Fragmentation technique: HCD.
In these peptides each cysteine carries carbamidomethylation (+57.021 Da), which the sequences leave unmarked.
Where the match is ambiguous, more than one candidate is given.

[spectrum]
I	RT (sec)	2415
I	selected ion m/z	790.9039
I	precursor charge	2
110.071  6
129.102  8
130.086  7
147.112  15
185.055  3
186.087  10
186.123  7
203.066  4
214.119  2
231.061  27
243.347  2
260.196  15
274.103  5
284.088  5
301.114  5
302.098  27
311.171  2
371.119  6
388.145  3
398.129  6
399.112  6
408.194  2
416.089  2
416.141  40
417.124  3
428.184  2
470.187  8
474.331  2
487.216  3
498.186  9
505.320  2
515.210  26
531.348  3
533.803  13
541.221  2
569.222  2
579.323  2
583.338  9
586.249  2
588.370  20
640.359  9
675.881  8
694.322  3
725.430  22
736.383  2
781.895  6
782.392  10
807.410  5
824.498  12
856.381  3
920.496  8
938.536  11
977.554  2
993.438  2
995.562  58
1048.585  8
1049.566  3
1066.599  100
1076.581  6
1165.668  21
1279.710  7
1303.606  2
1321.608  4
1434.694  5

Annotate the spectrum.
ion	m/z
y11	1066.60
y10	995.56
b4	416.14
b3	302.10
b2	231.06
b5	515.21
y7	725.43
y12	1165.67
y6	588.37
y1	147.11
y2	260.20
y11++	533.80
y8	824.50
y9	938.54
internal AN	186.09
p-NH3++	782.39
y13++	640.36
b5-NH3	498.19
y12++	583.34
y11-H2O	1048.59
y14++	675.88
y1-H2O	129.10
y1-NH3	130.09
internal NV-CO	186.12
y13	1279.71
b4-H2O	398.13
H immonium	110.07
p-H2O++	781.90
b4-NH3	399.11
a3	274.10
b3-H2O	284.09
internal DAN	301.11
b15	1434.69
b14	1321.61
a2	203.07
y5	531.35
y11-NH3	1049.57
a5	487.22
a4	388.15
b9	856.38
b6-NH3	569.22
b14-H2O	1303.61
b6	586.25
internal NV	214.12
b10	993.44
y10-H2O	977.55
y4	474.33

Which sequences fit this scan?
DDANVAGNVHGGTILK, 99%

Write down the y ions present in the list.
y1, y2, y4, y5, y6, y7, y8, y9, y10, y11, y12, y13 and y14.